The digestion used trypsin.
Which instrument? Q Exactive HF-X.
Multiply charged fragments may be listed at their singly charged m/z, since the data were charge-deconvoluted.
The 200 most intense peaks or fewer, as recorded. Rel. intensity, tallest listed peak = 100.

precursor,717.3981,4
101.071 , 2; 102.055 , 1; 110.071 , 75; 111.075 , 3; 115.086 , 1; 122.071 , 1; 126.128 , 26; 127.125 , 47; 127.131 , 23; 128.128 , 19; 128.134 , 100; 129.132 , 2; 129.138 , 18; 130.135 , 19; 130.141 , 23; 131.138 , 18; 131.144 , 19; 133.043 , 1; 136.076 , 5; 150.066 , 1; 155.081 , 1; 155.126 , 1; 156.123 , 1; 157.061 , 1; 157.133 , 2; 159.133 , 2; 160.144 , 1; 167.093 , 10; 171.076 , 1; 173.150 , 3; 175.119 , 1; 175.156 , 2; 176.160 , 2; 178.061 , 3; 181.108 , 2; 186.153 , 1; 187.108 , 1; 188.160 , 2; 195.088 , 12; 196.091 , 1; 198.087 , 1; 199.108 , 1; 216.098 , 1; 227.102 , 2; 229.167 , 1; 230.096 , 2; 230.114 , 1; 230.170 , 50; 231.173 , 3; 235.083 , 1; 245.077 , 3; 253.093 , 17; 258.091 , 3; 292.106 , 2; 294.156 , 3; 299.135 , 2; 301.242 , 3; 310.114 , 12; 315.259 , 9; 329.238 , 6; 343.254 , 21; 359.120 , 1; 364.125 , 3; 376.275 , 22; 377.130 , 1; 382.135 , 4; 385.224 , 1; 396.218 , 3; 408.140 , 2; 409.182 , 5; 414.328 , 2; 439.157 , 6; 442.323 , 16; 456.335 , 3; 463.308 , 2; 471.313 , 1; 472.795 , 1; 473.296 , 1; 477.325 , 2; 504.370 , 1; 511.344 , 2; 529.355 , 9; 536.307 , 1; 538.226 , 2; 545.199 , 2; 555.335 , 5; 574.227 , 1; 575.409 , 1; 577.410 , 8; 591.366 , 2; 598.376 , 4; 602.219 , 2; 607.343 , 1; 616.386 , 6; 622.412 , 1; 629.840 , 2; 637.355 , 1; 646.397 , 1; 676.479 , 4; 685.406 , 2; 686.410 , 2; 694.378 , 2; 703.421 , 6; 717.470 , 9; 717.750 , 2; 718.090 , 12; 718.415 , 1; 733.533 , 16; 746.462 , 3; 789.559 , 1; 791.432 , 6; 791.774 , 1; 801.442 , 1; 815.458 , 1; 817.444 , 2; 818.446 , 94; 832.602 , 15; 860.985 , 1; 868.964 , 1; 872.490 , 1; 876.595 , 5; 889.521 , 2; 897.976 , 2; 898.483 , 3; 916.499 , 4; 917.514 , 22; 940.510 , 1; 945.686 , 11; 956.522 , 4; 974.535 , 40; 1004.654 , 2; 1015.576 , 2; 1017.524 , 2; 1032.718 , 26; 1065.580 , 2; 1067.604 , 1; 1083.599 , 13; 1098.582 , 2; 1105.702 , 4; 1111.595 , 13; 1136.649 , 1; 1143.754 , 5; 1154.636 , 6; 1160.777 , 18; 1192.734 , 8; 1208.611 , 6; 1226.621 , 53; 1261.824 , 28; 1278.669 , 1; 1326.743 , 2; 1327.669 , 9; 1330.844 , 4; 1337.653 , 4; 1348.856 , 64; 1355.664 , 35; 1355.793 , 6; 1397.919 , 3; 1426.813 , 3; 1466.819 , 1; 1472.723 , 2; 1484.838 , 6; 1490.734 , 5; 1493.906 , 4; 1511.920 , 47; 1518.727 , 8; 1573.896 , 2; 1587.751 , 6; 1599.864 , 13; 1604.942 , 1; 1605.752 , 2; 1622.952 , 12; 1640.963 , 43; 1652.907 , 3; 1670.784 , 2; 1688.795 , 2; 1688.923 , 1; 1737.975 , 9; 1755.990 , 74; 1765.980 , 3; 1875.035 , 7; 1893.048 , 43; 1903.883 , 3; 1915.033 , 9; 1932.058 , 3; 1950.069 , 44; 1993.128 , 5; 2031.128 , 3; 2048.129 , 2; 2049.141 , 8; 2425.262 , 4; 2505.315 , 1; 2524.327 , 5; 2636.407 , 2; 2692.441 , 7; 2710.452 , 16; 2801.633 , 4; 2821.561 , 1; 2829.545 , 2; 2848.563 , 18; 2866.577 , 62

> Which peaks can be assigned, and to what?
376.275 is y1, 733.533 is y2, 832.602 is y3, 945.686 is y4, 1032.718 is y5, 1160.777 is y6, 1261.824 is y7, 1348.856 is y8, 1511.920 is y9, 1640.963 is y10, 1755.990 is y11, 1893.048 is y12, 1950.069 is y13, 2049.141 is y14, 2425.262 is y18, 2524.327 is y19, 343.254 is b1, 442.323 is b2, 529.355 is b3, 616.386 is b4, 703.421 is b5, 818.446 is b6, 917.514 is b7, 974.535 is b8, 1111.595 is b9, 1226.621 is b10, 1355.664 is b11, 1518.727 is b12, 1605.752 is b13, 1143.754 is y6-NH3, 622.412 is y7-H2O^2, 1330.844 is y8-H2O, 1493.906 is y9-H2O, 1622.952 is y10-H2O, 1737.975 is y11-H2O, 1875.035 is y12-H2O, 1932.058 is y13-H2O, 2031.128 is y14-H2O, 511.344 is b3-H2O, 598.376 is b4-H2O, 685.406 is b5-H2O, 956.522 is b8-H2O, 1208.611 is b10-H2O, 1337.653 is b11-H2O, 1587.751 is b13-H2O, 1688.795 is b14-H2O, 1903.883 is b16-H2O, 315.259 is a1, 414.328 is a2, 889.521 is a7, 1083.599 is a9, 1327.669 is a11, 1490.734 is a12, 2866.577 is precursor, 167.093 is int(GH-CO), 187.108 is int(VS), 195.088 is int(GH), 198.087 is int(QS-H2O), 216.098 is int(QS), 230.114 is int(TQ), 245.077 is int(DE), 253.093 is int(HD), 294.156 is int(VGH), 310.114 is int(GHD), 364.125 is int(HDE-H2O), 377.130 is int(SSSD), 382.135 is int(HDE), 408.140 is int(DEY), 409.182 is int(DVGH), 439.157 is int(GHDE), 545.199 is int(HDEY), 101.071 is imm Q, 102.055 is imm E, 110.071 is imm H, 136.076 is imm Y, 230.170 is intact tag, 126.128 is reporter, 127.125 is reporter, 127.131 is reporter, 128.128 is reporter, 128.134 is reporter, 129.132 is reporter, 129.138 is reporter, 130.135 is reporter, 130.141 is reporter, 131.138 is reporter, 131.144 is reporter, 111.075 is imm H isotope, 196.091 is int(GH) isotope, 231.173 is intact tag isotope

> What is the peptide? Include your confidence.
1. [+229.1629]-IVSSSDVGHDEYSTQSLVK[+229.1629]K[+229.1629] (prob. 0.99)

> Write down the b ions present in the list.
b1, b2, b3, b4, b5, b6, b7, b8, b9, b10, b11, b12 and b13.

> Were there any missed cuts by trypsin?
1 (after K19).

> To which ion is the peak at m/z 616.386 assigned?
m/z 616.386 is due to b4, that is, the first 4 residues (IVSS), charge 1+.